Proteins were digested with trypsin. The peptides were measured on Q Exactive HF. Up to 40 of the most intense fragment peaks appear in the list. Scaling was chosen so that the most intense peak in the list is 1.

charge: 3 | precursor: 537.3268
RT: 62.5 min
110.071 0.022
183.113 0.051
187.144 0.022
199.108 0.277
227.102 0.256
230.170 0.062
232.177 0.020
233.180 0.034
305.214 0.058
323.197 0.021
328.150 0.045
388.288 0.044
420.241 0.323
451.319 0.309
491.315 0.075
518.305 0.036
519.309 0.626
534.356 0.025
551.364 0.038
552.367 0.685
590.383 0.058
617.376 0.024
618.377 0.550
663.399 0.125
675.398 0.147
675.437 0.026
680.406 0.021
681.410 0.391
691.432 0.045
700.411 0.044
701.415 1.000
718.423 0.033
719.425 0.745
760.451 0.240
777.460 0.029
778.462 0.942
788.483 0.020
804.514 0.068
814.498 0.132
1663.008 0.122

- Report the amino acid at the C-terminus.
  Lysine, K.

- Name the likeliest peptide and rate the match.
  [+304.2071]-DVVTLPETK[+304.2071] (firm)

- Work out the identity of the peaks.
  199.108: int PE-CO
227.102: int PE
305.214: tag ion
328.150: int PET
420.241: b1
451.319: y1
491.315: a2
519.309: b2
534.356: y2-H2O
552.367: y2
590.383: a3
618.377: b3
663.399: y3-H2O
681.410: y3
691.432: a4
701.415: b4-H2O
719.425: b4
760.451: y4-H2O
778.462: y4
814.498: b5-H2O

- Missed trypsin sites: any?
  It has none.

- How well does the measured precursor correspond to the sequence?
  Theoretical m/z = 537.3267, thus error = +0.1 ppm.